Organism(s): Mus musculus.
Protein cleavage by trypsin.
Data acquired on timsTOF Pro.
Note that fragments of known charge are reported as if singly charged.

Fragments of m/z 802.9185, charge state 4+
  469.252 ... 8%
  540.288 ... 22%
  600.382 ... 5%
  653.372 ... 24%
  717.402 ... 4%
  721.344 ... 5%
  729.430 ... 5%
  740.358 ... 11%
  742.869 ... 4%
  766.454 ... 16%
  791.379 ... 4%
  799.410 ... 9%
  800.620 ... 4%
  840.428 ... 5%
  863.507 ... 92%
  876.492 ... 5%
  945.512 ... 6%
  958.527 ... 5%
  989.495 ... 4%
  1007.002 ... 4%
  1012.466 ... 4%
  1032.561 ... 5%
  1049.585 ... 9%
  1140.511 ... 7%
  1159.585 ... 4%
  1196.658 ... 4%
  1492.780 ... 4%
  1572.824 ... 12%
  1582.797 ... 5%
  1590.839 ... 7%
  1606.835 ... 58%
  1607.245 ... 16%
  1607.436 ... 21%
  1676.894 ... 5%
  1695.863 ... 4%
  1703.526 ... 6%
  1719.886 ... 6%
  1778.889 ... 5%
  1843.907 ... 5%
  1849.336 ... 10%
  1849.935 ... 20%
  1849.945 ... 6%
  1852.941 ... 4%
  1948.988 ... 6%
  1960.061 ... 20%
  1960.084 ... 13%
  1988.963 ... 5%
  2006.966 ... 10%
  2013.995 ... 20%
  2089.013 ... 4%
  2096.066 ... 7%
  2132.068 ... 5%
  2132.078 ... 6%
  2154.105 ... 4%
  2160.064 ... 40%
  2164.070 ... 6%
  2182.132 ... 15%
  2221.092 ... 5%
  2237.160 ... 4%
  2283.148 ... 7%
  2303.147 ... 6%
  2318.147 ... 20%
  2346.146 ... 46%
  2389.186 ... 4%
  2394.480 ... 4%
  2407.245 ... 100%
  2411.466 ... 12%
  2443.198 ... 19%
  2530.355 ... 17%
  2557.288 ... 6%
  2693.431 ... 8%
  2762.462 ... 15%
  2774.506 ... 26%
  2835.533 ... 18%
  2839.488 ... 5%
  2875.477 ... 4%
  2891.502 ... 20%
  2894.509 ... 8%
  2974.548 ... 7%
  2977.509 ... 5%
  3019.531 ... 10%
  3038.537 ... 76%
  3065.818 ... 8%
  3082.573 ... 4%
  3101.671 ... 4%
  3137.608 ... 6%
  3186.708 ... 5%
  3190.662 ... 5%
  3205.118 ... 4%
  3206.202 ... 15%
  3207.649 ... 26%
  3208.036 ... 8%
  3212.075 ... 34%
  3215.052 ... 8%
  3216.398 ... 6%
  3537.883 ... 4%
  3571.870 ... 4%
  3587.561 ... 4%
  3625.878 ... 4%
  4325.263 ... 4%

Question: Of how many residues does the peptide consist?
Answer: It has 27 residues.

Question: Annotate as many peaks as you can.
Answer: 863.51 is y8 | 3038.54 is y25 | 2346.15 is b19 | 2160.06 is b18 | 653.37 is y6 | 540.29 is y5 | 2318.15 is a19 | 1960.06 is y16 | 2891.50 is y24 | 1849.94 is b16 | 2443.20 is b20 | 766.45 is y7 | 2762.46 is y23 | 799.41 is b14-H2O++ | 1049.59 is y9 | 469.25 is y4 | 2096.07 is b18-CH4SO | 2974.55 is y25-CH4SO | 3137.61 is y26 | 1948.99 is b17-CH4SO | 2132.07 is a18 | 1032.56 is y9-NH3 | 1695.86 is b15-NH3 | 1007.00 is b17++ | 1196.66 is y10

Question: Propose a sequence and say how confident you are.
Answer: AVM[+15.9949]EALREEGFPIRPHYFWPLLAGHQK (confidence 99%)

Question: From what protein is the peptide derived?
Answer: Leucine-rich PPR motif-containing protein, mitochondrial (Lrpprc, Q6PB66), residues 424 to 450.

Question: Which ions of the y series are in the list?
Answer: y4, y5, y6, y7, y8, y9, y10, y16, y23, y24, y25 and y26.

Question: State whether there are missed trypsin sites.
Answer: 1 skipped, after R7.